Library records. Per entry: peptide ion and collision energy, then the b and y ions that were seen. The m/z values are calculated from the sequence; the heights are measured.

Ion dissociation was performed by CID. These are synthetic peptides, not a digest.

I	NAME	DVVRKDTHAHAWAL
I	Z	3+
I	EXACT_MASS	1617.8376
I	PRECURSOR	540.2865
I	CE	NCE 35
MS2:
203.139 | 5 <y2>
215.103 | 1 <b2>
299.161 | 1 <y5++>
299.687 | 1 <b5++>
314.171 | 1 <b3>
334.679 | 1 <y6++>
357.201 | 2 <b6++>
389.218 | 2 <y3>
403.209 | 1 <y7++>
453.733 | 11 <y8++>
460.255 | 2 <y4>
470.272 | 1 <b4>
476.254 | 5 <b8++>
511.246 | 1 <y9++>
511.773 | 3 <b9++>
575.294 | 1 <y10++>
580.302 | 5 <b10++>
597.314 | 1 <y5>
598.367 | 1 <b5>
615.821 | 14 <b11++>
653.344 | 1 <y11++>
668.352 | 1 <y6>
702.878 | 2 <y12++>
708.860 | 64 <b12++>
713.394 | 9 <b6>
744.379 | 100 <b13++>
752.413 | 1 <y13++>
805.410 | 2 <y7>
814.442 | 1 <b7>
906.458 | 1 <y8>
951.501 | 1 <b8>
1021.485 | 1 <y9>
1022.538 | 1 <b9>
1159.597 | 1 <b10>
1230.634 | 1 <b11>

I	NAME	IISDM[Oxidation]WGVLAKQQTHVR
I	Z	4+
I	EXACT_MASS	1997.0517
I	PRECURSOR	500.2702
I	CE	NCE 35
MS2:
171.436 | 4 <y4+++>
175.119 | 6 <y1>
206.127 | 1 <y3++>
214.122 | 1 <y5+++>
227.175 | 61 <b2>
274.187 | 6 <y2>
299.507 | 4 <y7+++>
314.207 | 11 <b3>
323.186 | 4 <y8+++>
360.881 | 14 <y9+++>
384.709 | 4 <y6++>
393.903 | 6 <y10+++>
411.246 | 9 <y3>
412.911 | 9 <y11+++>
429.234 | 7 <b4>
448.757 | 11 <y7++>
484.275 | 42 <y8++>
512.294 | 3 <y4>
523.949 | 51 <y13+++>
540.817 | 57 <y9++>
562.291 | 31 <y14+++>
575.631 | 8 <b15+++>
576.270 | 11 <b5>
590.352 | 1 <y10++>
615.831 | 12 <b11++>
618.862 | 40 <y11++>
628.996 | 100 <y16+++>
640.353 | 4 <y5>
711.902 | 19 <y12++>
762.349 | 1 <b6>
768.411 | 2 <y6>
785.420 | 12 <y13++>
794.414 | 1 <b14++>
819.371 | 4 <b7>
886.449 | 4 <y15++>
896.506 | 1 <y7>
912.477 | 1 <b16++>
918.439 | 3 <b8>
942.991 | 2 <y16++>

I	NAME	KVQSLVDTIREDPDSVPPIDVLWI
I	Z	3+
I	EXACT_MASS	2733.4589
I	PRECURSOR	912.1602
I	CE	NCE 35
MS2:
278.676 | 1 <b5++>
318.181 | 4 <y2>
328.211 | 1 <b6++>
356.229 | 1 <b3>
431.265 | 2 <y3>
436.248 | 1 <b8++>
443.261 | 1 <b4>
530.334 | 1 <y4>
570.840 | 1 <b10++>
635.362 | 3 <b11++>
645.361 | 1 <y5>
655.414 | 1 <b6>
692.875 | 8 <b12++>
741.402 | 1 <b13++>
758.445 | 1 <y6>
770.441 | 2 <b7>
798.915 | 11 <b14++>
842.431 | 4 <b15++>
855.497 | 3 <y7>
871.488 | 3 <b8>
891.965 | 76 <b16++>
932.496 | 1 <y16++>
940.492 | 3 <b17++>
952.550 | 48 <y8>
984.572 | 1 <b9>
1040.533 | 1 <y18++>
1045.560 | 7 <b19++>
1051.619 | 1 <y9>
1103.073 | 13 <b20++>
1138.651 | 1 <y10>
1140.674 | 1 <b10>
1146.610 | 1 <y20++>
1152.608 | 22 <b21++>
1209.150 | 100 <b22++>
1254.155 | 1 <y22++>
1269.716 | 1 <b11>
1302.189 | 2 <b23++>
1303.689 | 1 <y23++>
1350.730 | 1 <y12>
1384.743 | 1 <b12>
1465.757 | 1 <y13>
1481.796 | 1 <b13>
1594.800 | 1 <y14>
1596.823 | 1 <b14>
1782.923 | 1 <b16>

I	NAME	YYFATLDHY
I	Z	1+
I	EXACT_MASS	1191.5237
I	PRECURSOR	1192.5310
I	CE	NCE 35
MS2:
434.167 | 13 <y3>
474.202 | 6 <b3>
545.239 | 4 <b4>
547.251 | 12 <y4>
646.287 | 5 <b5>
648.299 | 21 <y5>
719.336 | 16 <y6>
759.371 | 7 <b6>
866.404 | 29 <y7>
874.398 | 16 <b7>
1011.457 | 100 <b8>
1029.468 | 25 <y8>

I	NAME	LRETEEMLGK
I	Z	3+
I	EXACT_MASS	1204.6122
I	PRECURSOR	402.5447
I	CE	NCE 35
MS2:
147.113 | 4 <y1>
159.113 | 1 <y3++>
200.121 | 3 <b3++>
204.134 | 44 <y2>
224.633 | 15 <y4++>
250.645 | 11 <b4++>
270.192 | 13 <b2>
289.154 | 10 <y5++>
315.166 | 100 <b5++>
317.218 | 69 <y3>
353.676 | 6 <y6++>
379.688 | 85 <b6++>
399.235 | 1 <b3>
445.208 | 30 <b7++>
448.259 | 86 <y4>
468.721 | 2 <y8++>
500.283 | 24 <b4>
501.750 | 28 <b8++>
530.261 | 4 <b9++>
546.771 | 36 <y9++>
577.301 | 99 <y5>
629.325 | 34 <b5>
706.344 | 6 <y6>
758.368 | 20 <b6>
889.408 | 7 <b7>